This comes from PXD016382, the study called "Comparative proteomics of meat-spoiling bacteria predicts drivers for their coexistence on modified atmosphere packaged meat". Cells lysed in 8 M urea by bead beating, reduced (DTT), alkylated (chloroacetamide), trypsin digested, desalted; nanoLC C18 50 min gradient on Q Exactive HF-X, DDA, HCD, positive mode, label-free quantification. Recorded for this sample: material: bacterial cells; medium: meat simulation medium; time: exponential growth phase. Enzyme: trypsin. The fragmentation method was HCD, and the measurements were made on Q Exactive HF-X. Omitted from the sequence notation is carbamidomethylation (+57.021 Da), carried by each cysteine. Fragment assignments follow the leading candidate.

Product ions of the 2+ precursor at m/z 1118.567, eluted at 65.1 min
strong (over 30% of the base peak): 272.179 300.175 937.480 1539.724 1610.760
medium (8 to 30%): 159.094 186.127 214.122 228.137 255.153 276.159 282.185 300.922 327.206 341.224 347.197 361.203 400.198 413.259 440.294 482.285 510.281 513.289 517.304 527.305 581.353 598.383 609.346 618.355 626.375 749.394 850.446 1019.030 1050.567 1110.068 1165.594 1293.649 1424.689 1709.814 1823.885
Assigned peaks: 159.09 is imm W | 186.13 is NV-CO internal | 214.12 is NV internal | 228.14 is IN internal | 272.18 is a2 | 276.16 is y2 | 300.18 is b2 | 327.21 is INV internal | 341.22 is LIN internal | 347.20 is y3 | 413.26 is b3 | 440.29 is LINV internal | 510.28 is b4-NH3 | 517.30 is y5 | 527.31 is b4 | 598.38 is a5 | 609.35 is b5-NH3 | 618.36 is y6 | 626.38 is b5 | 749.39 is y7 | 850.45 is y8 | 937.48 is y9 | 1050.57 is y10 | 1165.59 is y11 | 1293.65 is y12 | 1424.69 is y13 | 1539.72 is y14 | 1610.76 is y15 | 1823.89 is y17
Sequence: WLINVADMQDISTMTGLAEK (prob. 99%)
Mods: none
Chemical formula: C97H158N24O32S2
Calculated monoisotopic mass: 2235.0915 Da
Backbone bonds with an ion: 16 of 19
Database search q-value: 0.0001
Protein: Replication initiator protein (BN424_pb0001, A0A1Z5AZ26)
Protein's organism: Carnobacterium maltaromaticum